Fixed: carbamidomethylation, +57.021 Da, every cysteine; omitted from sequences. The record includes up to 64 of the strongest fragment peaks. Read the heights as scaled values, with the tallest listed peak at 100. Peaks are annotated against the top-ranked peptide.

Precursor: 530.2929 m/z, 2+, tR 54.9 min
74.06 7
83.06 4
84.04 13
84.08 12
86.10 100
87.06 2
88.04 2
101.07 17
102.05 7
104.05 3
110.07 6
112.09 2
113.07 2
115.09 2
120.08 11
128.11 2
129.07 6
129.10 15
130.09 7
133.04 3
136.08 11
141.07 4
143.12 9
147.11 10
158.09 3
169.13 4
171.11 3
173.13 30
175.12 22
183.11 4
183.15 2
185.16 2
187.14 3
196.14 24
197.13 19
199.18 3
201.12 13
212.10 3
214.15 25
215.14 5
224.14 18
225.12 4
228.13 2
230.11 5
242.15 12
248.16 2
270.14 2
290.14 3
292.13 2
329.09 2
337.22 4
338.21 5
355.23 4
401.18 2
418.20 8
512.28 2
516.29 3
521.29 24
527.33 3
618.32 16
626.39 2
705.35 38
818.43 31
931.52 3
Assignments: 175.12 y1, 290.14 y2, 418.20 y3, 618.32 y5, 705.35 y6, 818.43 y7, 931.52 y8, 242.15 b2, 355.23 b3, 158.09 y1-NH3, 401.18 y3-NH3, 224.14 b2-H2O, 225.12 b2-NH3, 337.22 b3-H2O, 338.21 b3-NH3, 101.07 a1, 214.15 a2, 521.29 precursor-H2O++, 173.13 internal LS-CO, 183.11 internal LS-H2O, 201.12 internal LS, 84.04 Imm-Q-NH3, 86.10 Imm-L/I, 88.04 Imm-D, 112.09 Imm-R-NH3
Top hit: QLLSSLQDR - 99%
PTMs: none
Formula: C44H78N14O16
Bond coverage: 7 of 8
From protein: Plectin b (LOC115567390, A0A671WSJ2)
Location: 1233-1241
Measured neutral mass: 1058.571 Da
Order not fixed by the main ion series: S5-L6

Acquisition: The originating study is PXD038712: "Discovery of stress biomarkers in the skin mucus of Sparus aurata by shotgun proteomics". The sample is from Sparus aurata. Conditions of this sample: material: skin mucus; treatment: hypoxia. Cleaved with trypsin. Source instrument: Q Exactive.